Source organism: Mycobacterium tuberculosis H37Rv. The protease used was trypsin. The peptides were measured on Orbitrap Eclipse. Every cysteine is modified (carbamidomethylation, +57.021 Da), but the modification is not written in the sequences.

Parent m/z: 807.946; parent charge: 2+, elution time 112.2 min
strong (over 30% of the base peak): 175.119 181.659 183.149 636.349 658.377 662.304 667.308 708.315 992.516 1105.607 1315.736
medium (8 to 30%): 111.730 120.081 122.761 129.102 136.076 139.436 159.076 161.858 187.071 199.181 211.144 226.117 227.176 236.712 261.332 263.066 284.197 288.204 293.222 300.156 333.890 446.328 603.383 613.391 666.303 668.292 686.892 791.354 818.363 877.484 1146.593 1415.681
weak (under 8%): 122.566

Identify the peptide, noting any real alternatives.
#1 DAIPLLDQLYGGALR [0.99]

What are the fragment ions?
y12 (1315.736), y12^2 (658.377), y10 (1105.607), y6 (636.349), IP-28 internal (183.149), y9 (992.516), y1 (175.119), y8 (877.484), y2 (288.204), LL-28 internal (199.181), IP internal (211.144), imm(Y) (136.076), b3 (300.156), b2 (187.071), LL internal (227.176), a2 (159.076)

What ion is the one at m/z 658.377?
m/z 658.377 is assigned as y12^2, that is, the last 12 residues (PLLDQLYGGALR), charge 2+.

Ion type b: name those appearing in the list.
b2 and b3.

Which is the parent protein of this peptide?
ECF RNA polymerase sigma factor SigH (sigH, P9WGH9), residues 32 to 46.

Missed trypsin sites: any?
There are none.